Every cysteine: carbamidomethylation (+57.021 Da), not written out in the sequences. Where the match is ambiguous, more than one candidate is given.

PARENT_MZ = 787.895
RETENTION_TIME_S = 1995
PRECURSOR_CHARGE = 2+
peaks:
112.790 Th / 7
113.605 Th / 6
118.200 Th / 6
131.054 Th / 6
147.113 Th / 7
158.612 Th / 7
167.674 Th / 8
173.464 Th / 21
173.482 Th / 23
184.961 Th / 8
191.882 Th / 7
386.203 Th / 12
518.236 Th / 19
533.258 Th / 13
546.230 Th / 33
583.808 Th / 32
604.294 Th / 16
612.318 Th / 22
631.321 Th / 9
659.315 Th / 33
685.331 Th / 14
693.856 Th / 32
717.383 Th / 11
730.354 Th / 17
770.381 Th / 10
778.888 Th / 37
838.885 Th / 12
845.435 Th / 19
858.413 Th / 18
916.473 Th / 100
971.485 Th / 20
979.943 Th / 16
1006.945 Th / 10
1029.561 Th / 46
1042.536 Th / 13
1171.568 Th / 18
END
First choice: STYGHIAQLAEQEK (99%)
Backbone bonds with an ion: 11 of 13
Source protein: Ubiquitinated histone-like protein Uhp1 (obr1, B6K0X9)
Species: Schizosaccharomyces japonicus
Neutral mass: 1573.775 Da
Peptide ends: one end was not made by the enzyme
Order not shown by the fragments: S1-T2, Q12-E13
Interpreted peaks: 147.113 (y(1)), 386.203 (y(3)-18), 518.236 (a(5)), 533.258 (y(4)), 546.230 (b(5)), 583.808 (y(10)^2+), 604.294 (y(5)), 612.318 (y(11)^2+), 631.321 (a(6)), 659.315 (b(6)), 685.331 (y(12)-17^2+), 693.856 (y(12)^2+), 717.383 (y(6)), 730.354 (b(7)), 778.888 (parent-18^2+), 845.435 (y(7)), 858.413 (b(8)), 916.473 (y(8)), 971.485 (b(9)), 1029.561 (y(9)), 1042.536 (b(10)), 1171.568 (b(11))

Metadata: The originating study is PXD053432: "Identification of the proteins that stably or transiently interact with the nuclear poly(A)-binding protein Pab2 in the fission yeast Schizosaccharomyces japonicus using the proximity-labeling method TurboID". Organism(s): Schizosaccharomyces japonicus. The study asks which proteins stably or transiently associate with the nuclear poly(A)-binding protein Pab2 in fission yeast Schizosaccharomyces japonicus, as part of work on Pab2's role in centromeric heterochromatin. Biotinylated proteins from a strain expressing Pab2-TurboID were compared with those from the untagged parental strain. Experimental condition: material: vegetative cells; genotype: parental strain (untagged); treatment: no bait (parental control); extract: streptavidin enrichment of biotinylated proteins. Digest: trypsin. Mass spectrometer: Orbitrap Fusion. Fragmentation method: HCD.